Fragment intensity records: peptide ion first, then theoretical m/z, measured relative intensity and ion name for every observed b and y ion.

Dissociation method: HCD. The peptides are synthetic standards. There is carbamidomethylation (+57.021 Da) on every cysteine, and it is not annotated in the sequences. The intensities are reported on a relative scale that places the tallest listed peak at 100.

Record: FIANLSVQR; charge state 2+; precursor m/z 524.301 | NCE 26
175.119:3 y1, 261.160:34 b2, 301.685:1 y5(2+),
303.178:3 y2, 332.197:7 b3, 358.706:1 y6(2+),
394.225:3 y7(2+), 402.246:5 y3, 446.240:4 b4,
450.767:3 y8(2+), 489.278:28 y4, 559.324:4 b5,
602.362:11 y5, 646.356:1 b6, 716.405:22 y6,
745.424:1 b7, 787.442:100 y7, 873.483:1 b8,
900.526:3 y8

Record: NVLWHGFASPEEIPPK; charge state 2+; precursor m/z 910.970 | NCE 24
147.113:11 y1, 327.203:30 b3, 341.218:100 y3,
650.341:29 b5, 654.833:18 y12(2+), 707.362:14 b6,
747.872:17 y13(2+), 804.414:20 y14(2+), 896.472:9 y8,
967.509:12 y9, 1171.599:34 y11, 1308.658:27 y12,
1367.638:13 b12, 1480.722:67 b13

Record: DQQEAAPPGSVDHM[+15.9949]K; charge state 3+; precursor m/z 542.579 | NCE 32
147.113:3 y1, 244.093:26 b2, 294.148:4 y2,
372.151:8 b3, 431.207:10 y3, 443.708:14 y8(2+),
492.234:100 y9(2+), 501.194:5 b4, 527.753:7 y10(2+),
546.234:4 y4, 563.271:2 y11(2+), 572.231:3 b5,
627.793:1 y12(2+), 643.268:5 b6, 645.302:1 y5,
691.822:1 y13(2+), 732.334:2 y6, 740.312:1 b14(2+),
740.321:1 b7, 789.356:9 y7, 837.374:1 b8,
886.409:32 y8, 983.461:24 y9, 1054.499:2 y10,
1125.536:3 y11

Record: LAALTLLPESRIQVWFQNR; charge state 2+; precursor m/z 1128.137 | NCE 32
175.119:57 y1, 185.128:45 b2, 256.166:49 b3,
470.297:77 b5, 583.381:62 b6, 667.360:100 y10(2+),
750.368:56 y5, 780.408:39 y12(2+), 977.495:55 y7

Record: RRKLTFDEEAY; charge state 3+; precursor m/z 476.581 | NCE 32
182.081:54 y1, 253.118:9 y2, 313.210:1 b2,
328.222:1 b5(2+), 401.756:2 b6(2+), 459.269:46 b7(2+),
523.791:32 b8(2+), 588.312:100 b9(2+), 623.831:37 b10(2+)

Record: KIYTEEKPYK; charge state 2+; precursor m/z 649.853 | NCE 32
147.113:10 y1, 242.186:14 b2, 310.176:7 y2,
405.250:6 b3, 407.229:39 y3, 506.297:2 b4,
529.264:7 y8(2+), 535.324:14 y4, 576.800:4 b9(2+),
585.806:10 y9(2+), 635.340:3 b5, 664.366:10 y5,
764.383:8 b6, 793.409:9 y6, 892.477:12 b7,
894.457:35 y7, 989.530:3 b8, 1057.520:100 y8,
1152.594:8 b9, 1170.604:26 y9

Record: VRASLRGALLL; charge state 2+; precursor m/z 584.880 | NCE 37
132.102:24 y1, 245.186:42 y2, 256.177:21 b2,
327.214:3 b3, 342.219:31 b6(2+), 358.270:2 y3,
370.730:7 b7(2+), 406.248:13 b8(2+), 414.246:5 b4,
462.791:38 b9(2+), 519.333:39 b10(2+), 527.330:15 b5,
535.346:20 y10(2+), 642.430:9 y6, 683.431:3 b6,
755.514:7 y7, 811.490:2 b8, 842.546:21 y8,
913.583:100 y9, 924.574:4 b9